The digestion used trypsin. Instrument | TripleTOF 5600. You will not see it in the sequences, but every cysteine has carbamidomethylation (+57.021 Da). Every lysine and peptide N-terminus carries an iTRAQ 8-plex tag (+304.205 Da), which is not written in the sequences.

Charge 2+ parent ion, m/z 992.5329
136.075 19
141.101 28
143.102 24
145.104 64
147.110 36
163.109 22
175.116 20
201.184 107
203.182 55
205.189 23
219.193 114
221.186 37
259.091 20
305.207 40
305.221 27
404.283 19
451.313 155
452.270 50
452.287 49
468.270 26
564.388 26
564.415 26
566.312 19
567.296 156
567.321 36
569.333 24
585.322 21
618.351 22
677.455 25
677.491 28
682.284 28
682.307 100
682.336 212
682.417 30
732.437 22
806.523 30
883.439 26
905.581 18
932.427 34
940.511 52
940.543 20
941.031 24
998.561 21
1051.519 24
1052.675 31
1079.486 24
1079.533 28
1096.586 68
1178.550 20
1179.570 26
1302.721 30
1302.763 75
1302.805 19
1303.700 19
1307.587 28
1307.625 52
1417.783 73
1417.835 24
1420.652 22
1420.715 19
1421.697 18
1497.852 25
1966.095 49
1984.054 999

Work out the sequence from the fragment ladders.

The neutral mass is 1983.051 Da for the 2+ precursor at m/z 992.5329.

From the C-terminus, the y series, with water plus one proton (19.018) as its origin:
y1 451.313: +432.295 = K(+304.21)
y3 677.491: +226.178 = a gap consistent with L/I + L/I
y4 806.523: +129.032 = E
y5 905.581: +99.058 = V
y? 1302.763: +397.182 = an unresolved gap
y? 1417.783: +115.020 = a gap consistent with D
How far from the last y ion to MH+? 566.28 = maybe D + M(+15.99), or M + M, after taking off the terminal +304.21; order not shown

b ions read from the N-terminal end; the starting point is a proton (1.007):
b1 452.287: +451.280 = F with the terminal +304.21
b3 682.336: +230.049 = a gap consistent with D + D
b5 932.427: +250.091 = maybe S + Y; order not shown
b6 1079.486: +147.059 = F
b7 1178.550: +99.064 = V

From b 452.287, y 1417.783 and the neutral mass: 115.00 = D

What the steps support is FD(115.020 Da)(250.091 Da)FVE(226.178 Da)K; they leave the rest open.

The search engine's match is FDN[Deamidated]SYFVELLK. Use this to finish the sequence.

N[Deamidated] accounts for the 115.020 gap (calc. 115.027).
SY accounts for the 250.091 gap (calc. 250.095).
LL accounts for the 226.178 gap (calc. 226.168).
Peptide mass: 1983.081 Da (calculated).

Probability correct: 99%
Assignments: b3+ (682.34); y1+ (451.31); y8+ (1302.76); y9+ (1417.78); b8+ (1307.63); b1+ (452.29); b5+ (932.43); y6+ (1052.68); y4+ (806.52); y3+ (677.49); b6+ (1079.49); b7+ (1178.55); b9+ (1420.72); Y immonium (136.08); y5+ (905.58)